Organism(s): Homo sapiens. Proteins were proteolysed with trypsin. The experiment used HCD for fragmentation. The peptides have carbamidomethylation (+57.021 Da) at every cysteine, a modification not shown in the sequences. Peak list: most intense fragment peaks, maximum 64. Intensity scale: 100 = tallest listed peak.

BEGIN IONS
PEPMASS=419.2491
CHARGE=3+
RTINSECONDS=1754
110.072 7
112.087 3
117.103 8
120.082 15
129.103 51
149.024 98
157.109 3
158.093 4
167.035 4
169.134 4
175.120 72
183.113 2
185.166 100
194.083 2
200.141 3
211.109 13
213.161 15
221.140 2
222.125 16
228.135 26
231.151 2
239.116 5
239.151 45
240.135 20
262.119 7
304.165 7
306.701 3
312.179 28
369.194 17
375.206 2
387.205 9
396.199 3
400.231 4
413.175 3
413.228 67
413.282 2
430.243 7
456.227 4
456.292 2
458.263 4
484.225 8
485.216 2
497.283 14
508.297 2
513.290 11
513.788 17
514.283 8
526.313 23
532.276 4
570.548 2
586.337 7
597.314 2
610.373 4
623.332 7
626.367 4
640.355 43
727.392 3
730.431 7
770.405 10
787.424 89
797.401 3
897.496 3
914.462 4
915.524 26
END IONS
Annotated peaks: 175.120 = y1; 312.179 = y2; 413.228 = y3; 526.313 = y4; 640.355 = y5; 787.424 = y6; 915.524 = y7; 458.263 = y7^2; 213.161 = b2; 730.431 = b6; 157.109 = y1-18; 158.093 = y1-17; 396.199 = y3-17; 508.297 = y4-18; 623.332 = y5-17; 770.405 = y6-17; 513.290 = y8-18^2; 185.166 = a2; 200.141 = internal VQ-28; 228.135 = internal VQ; 239.116 = internal TH; 262.119 = internal FN; 375.206 = internal FNI; 110.072 = imm H; 112.087 = imm R-17; 120.082 = imm F
Hits:
1. IVQKFNITHR, probability 99%
PTMs: none | Formula: C57H94N18O14 | Calculated mass: 1254.7197 Da | Precursor mass error: +4.6 ppm | Share of listed intensity explained: 59% | Backbone bonds with an ion: 8 of 9 | Protein's organism: Homo sapiens | Residues the ladder does not order: I1-V2